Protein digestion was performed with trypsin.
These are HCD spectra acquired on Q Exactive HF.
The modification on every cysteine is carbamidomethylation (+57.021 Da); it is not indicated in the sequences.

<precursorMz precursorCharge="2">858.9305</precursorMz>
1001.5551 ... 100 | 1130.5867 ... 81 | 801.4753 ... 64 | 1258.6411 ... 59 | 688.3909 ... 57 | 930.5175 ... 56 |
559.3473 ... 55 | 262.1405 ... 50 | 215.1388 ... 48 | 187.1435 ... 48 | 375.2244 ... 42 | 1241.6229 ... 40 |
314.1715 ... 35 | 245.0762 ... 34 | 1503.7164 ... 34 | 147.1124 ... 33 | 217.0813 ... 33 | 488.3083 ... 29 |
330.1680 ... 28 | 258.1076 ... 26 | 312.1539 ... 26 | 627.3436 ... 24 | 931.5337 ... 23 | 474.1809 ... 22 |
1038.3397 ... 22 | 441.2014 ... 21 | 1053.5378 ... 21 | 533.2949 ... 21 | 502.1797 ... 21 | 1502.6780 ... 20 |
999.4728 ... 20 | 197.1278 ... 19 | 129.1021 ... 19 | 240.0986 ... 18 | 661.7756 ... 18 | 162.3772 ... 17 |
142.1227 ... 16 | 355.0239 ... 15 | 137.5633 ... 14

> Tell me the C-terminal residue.
That is lysine (K).

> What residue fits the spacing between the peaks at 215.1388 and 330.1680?
Delta = 115.0292; match: aspartate (D) (residue mass 115.0269).

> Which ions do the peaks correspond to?
y9 (1001.5551); y10 (1130.5867); y7 (801.4753); y11 (1258.6411); y6 (688.3909); y8 (930.5175); y5 (559.3473); y2 (262.1405); b2 (215.1388); a2 (187.1435); y3 (375.2244); y11-NH3 (1241.6229); internal-AEI (314.1715); internal-DE (245.0762); y1 (147.1124); internal-TD (217.0813); y4 (488.3083); b3 (330.1680); internal-EQ (258.1076); b3-H2O (312.1539); internal-TDEQ (474.1809); b4-H2O (441.2014); internal-DEQE (502.1797); b2-H2O (197.1278); y1-H2O (129.1021); internal-EQ-H2O (240.0986)

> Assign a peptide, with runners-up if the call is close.
LTDEQEAEIEALLDK
Assignment confidence: 99%

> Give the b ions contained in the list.
b2 and b3.

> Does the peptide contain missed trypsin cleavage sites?
Count: 0.